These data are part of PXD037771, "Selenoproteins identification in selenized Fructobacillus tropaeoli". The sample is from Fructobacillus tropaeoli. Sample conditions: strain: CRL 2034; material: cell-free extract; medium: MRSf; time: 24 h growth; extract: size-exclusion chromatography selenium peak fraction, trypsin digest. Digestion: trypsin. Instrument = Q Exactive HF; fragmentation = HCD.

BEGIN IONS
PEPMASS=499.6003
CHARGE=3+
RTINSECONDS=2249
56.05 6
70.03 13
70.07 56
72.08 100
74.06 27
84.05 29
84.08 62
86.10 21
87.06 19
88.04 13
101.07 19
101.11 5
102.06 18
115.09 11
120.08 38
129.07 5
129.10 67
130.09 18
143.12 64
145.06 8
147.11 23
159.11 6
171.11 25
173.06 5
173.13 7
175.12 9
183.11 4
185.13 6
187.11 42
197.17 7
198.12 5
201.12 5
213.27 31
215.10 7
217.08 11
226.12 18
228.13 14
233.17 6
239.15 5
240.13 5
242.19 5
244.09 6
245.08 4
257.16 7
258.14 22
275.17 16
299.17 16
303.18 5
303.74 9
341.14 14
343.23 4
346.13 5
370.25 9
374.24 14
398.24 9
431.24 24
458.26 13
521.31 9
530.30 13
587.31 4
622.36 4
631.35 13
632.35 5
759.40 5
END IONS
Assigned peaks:
| m/z | ion |
|---|---|
| 175.12 | y1 +R |
| 303.18 | y2 +Q |
| 431.24 | y3 +Q |
| 530.30 | y4 +V |
| 631.35 | y5 +T |
| 759.40 | y7 +GA |
| 171.11 | b2 +AV |
| 299.17 | b4 +AG |
| 398.24 | b5 +V |
| 143.12 | a2 |
| 370.25 | a5 |
| 228.13 | VAG internal |
| 244.09 | DGA internal |
| 341.14 | PQD internal |
| 70.07 | immonium P |
| 72.08 | immonium V |
| 74.06 | immonium T |
| 84.05 | immonium Q-NH3 |
| 88.04 | immonium D |
| 101.07 | immonium Q |
Top hit: AVAGVPQDGATVQQR (very strong)
Modified residues: none; Elemental formula: C62H105N21O22; Matched intensity: 44%; Observed mass: 1495.779 Da; Order not fixed by the main ion series: A1-V2, A3-G4, P6-D8, G9-A10
Probably co-isolated: KITDENGNTFVQK/3 at m/z 498.59, with y1 147.11, b2 242.19, y2 275.17, b3 343.23, y3 374.24, b4 458.26, y4 521.31, b5 587.31, y5 622.36